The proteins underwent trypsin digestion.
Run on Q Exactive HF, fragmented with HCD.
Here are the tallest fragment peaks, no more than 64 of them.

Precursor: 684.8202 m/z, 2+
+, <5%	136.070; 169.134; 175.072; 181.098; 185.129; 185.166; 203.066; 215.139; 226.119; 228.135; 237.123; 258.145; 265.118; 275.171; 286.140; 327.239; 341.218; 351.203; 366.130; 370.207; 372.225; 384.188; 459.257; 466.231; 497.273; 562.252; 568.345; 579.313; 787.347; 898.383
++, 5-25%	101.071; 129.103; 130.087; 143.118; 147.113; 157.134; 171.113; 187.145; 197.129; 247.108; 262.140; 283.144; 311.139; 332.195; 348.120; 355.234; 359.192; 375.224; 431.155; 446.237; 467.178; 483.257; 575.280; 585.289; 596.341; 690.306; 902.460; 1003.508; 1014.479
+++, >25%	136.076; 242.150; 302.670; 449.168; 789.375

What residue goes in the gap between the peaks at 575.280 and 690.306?
With a residue mass of 115.027, aspartate (D) matches the gap of 115.026.

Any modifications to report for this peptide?
No.

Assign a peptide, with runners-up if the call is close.
DSYTIVDENGQK - confident, 99%

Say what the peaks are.
y1 (147.113), y2 (275.171), y3 (332.195), y4 (446.237), y5 (575.280), y6 (690.306), y7 (789.375), y8 (902.460), y9 (1003.508), b2 (203.066), b3 (366.130), b4 (467.178), y1-H2O (129.103), y1-NH3 (130.087), y2-NH3 (258.145), b3-H2O (348.120), b4-H2O (449.168), b5-H2O (562.252), a2 (175.072), internal-TI-CO (187.145), internal-TI-H2O (197.129), internal-TI (215.139), internal-YT-CO (237.123), internal-YT-H2O (247.108), internal-YT (265.118), Q immonium (101.071), Y immonium (136.076)

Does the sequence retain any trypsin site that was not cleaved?
Missed sites: 0.

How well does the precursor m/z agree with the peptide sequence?
Theoretical m/z 684.8175; mass error +3.9 ppm.

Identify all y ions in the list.
y1, y2, y3, y4, y5, y6, y7, y8 and y9.